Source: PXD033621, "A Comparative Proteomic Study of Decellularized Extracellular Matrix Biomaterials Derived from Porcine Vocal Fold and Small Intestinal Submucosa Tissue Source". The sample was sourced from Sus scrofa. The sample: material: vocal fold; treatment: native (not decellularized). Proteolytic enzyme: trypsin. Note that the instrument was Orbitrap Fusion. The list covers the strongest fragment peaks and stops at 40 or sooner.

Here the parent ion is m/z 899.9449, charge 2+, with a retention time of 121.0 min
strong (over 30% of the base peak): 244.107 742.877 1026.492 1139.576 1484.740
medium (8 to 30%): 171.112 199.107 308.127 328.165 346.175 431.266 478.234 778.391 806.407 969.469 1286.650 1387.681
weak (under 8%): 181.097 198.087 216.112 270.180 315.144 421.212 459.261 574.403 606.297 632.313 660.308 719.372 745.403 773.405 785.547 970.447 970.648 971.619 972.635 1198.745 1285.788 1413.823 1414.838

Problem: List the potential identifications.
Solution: GWAPTFIGYSLQGLC(cm)K
Posterior probability: 0.99
Runners-up: n/a

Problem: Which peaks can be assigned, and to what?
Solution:
171.112,int(IG)
181.097,int(PT-18)
199.107,int(PT)
216.112,a_2
244.107,b_2
308.127,y_2
315.144,b_3
328.165,int(PTF-18)
346.175,int(PTF)
421.212,y_3
459.261,int(PTFI)
478.234,y_4
606.297,y_5
660.308,b_6
719.372,y_6
742.877,y_13(2+)
745.403,a_7
773.405,b_7
778.391,y_14(2+)
806.407,y_7
969.469,y_8
1026.492,y_9
1139.576,y_10
1286.650,y_11
1387.681,y_12
1484.740,y_13